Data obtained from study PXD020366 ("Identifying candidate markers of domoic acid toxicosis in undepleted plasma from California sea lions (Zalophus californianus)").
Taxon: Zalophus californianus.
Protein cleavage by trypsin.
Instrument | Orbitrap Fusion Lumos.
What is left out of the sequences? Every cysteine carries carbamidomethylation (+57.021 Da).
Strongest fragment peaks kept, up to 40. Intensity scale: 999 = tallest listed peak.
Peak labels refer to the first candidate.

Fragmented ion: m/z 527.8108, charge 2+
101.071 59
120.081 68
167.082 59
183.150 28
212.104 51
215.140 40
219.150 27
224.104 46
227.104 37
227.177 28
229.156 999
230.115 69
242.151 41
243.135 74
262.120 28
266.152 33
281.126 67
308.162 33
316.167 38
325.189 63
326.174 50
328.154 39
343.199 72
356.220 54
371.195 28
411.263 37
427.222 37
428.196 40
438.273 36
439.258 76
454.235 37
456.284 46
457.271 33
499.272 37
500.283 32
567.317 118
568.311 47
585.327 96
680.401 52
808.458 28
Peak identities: y2 +PL = 229.156 | b2 +QT = 230.115 | b3 +L = 343.199 | b4 +L = 456.284 | b5 +E = 585.327 | b2-H2O = 212.104 | b3-H2O = 325.189 | b3-NH3 = 326.174 | b4-H2O = 438.273 | b4-NH3 = 439.258 | b5-H2O = 567.317 | b6-H2O = 680.401 | b7-H2O = 808.458 | a1 = 101.071 | internal-TL = 215.140 | internal-LL = 227.177 | internal-LQ = 242.151 | internal-LE = 243.135 | internal-LLE = 356.220 | internal-ELQ = 371.195 | internal-TLLE = 457.271
Peptide: QTLLELQPL
Estimated confidence: 0.99
Close rivals: n/a
PTMs: none
Molecular formula: C48H83N11O15
Error: +0.0 ppm
Share of listed intensity explained: 73%
Cleavages seen: 5 of 8
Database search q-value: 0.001
Taxon: Zalophus californianus
Precursor neutral mass: 1053.607 Da
Cleavage: one end was not made by the enzyme